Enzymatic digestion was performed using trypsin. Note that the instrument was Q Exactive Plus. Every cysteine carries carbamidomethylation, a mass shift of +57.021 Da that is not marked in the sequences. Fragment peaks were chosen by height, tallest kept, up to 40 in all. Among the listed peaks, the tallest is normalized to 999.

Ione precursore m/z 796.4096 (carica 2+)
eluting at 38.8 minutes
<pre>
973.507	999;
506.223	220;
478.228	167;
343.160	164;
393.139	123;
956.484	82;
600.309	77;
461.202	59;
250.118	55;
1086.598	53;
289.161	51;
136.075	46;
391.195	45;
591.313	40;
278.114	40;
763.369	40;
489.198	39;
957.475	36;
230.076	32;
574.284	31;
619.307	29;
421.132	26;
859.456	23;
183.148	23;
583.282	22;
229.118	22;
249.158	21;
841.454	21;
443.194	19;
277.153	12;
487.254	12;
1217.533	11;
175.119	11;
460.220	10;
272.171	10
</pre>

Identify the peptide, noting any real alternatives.
IDNYIPIYPVDRN (confident, 99%)

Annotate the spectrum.
136.075 imm(Y), 229.118 b2, 230.076 internal-DN, 249.158 internal-YI-CO, 250.118 internal-NY-CO, 277.153 internal-YI, 278.114 internal-NY, 289.161 y2, 343.160 b3, 391.195 internal-NYI, 393.139 internal-DNY, 478.228 a4, 487.254 y8²⁺, 489.198 b4-NH3, 506.223 b4, 583.282 y5-NH3, 591.313 a5, 600.309 y5, 619.307 b5, 763.369 y6, 956.484 y8-NH3, 973.507 y8, 1086.598 y9

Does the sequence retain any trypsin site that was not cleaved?
The number of missed sites is 1: after R12.

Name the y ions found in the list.
y2, y5, y6, y8 and y9.

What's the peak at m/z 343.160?
m/z 343.160 represents b3, namely the first 3 residues (IDN), charge 1+.

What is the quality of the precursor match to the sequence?
That is an error of +0.3 ppm, since the calculated m/z is 796.4094.